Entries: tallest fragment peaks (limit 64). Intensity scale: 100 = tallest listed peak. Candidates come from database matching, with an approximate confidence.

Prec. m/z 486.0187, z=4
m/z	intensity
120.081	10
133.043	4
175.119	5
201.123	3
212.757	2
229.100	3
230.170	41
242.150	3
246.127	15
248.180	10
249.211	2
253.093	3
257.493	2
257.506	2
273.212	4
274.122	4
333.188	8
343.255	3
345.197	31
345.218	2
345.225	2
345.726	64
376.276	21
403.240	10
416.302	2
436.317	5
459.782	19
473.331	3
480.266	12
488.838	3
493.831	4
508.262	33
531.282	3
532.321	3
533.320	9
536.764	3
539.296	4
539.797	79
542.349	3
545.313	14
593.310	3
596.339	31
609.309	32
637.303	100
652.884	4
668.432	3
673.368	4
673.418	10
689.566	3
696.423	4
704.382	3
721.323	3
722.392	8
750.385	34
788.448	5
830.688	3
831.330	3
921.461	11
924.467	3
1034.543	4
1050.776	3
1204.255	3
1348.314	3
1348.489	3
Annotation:
mz,ion
376.276,y1 +K[TMT6plex]
345.726,y4^2 +GTR
403.240,y5^2 +D
459.782,y6^2 +L
539.797,y7^2 +C[Carbamidomethyl]
596.339,y8^2 +L
652.884,y9^2 +L
345.197,b1 +[TMT6plex]-D
508.262,b2 +Y
637.303,b3 +E
750.385,b4 +L
673.418,y4-NH3
788.448,y5-NH3
531.282,y7-NH3^2
480.266,a2
609.309,a3
722.392,a4
246.127,int. LC[Carbamidomethyl]-CO
274.122,int. LC[Carbamidomethyl]
133.043,immonium C(cam)
230.170,tag ion
Best candidate: [TMT6plex]-DYELLC[Carbamidomethyl]LDGTRK[TMT6plex] (0.99)
Modified residues: a TMT 6/10/11-plex tag on the N-terminus, carbamidomethylation on C6 and a TMT 6/10/11-plex tag on K12
Protein: Serotransferrin (TF, P02787)
Protein positions: 577-588
Neutral mass: 1940.046 Da
Order not fixed by the main ion series: G9-R11

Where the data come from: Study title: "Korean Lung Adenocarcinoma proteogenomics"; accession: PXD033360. The sample was sourced from Homo sapiens. Sample conditions: material: lung tissue; clinical group: never-smoker lung adenocarcinoma without EGFR or ALK alteration; extract: tryptic peptides, high-pH reversed-phase fraction, global proteome; fraction: 12. Cleavage enzyme: trypsin. Precursors were fragmented using HCD; instrument: Q Exactive.